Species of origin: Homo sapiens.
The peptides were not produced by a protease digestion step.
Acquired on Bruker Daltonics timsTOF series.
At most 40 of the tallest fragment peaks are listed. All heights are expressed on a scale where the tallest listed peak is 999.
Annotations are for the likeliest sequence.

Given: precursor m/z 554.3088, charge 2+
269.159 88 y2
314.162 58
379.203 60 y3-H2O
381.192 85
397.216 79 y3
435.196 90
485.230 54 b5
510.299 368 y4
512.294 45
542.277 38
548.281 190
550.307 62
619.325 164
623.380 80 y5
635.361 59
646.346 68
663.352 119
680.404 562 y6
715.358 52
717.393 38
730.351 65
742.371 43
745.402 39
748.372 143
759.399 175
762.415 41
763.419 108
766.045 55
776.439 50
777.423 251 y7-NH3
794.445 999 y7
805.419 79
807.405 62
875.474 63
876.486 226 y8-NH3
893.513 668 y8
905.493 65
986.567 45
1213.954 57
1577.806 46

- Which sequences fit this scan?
  * DVVNGLLQHI 99%

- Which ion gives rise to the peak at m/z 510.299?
  The signal at m/z 510.299 is annotated y4: the last 4 residues (LQHI), charge 1+.

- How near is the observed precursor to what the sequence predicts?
  -4.8 ppm, based on a calculated m/z of 554.3115.

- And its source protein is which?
  7-methylguanosine phosphate-specific 5'-nucleotidase (NT5C3B, Q969T7), residues 279 to 288.

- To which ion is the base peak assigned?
  m/z 794.445 is identified as y7, representing the last 7 residues (NGLLQHI), charge 1+.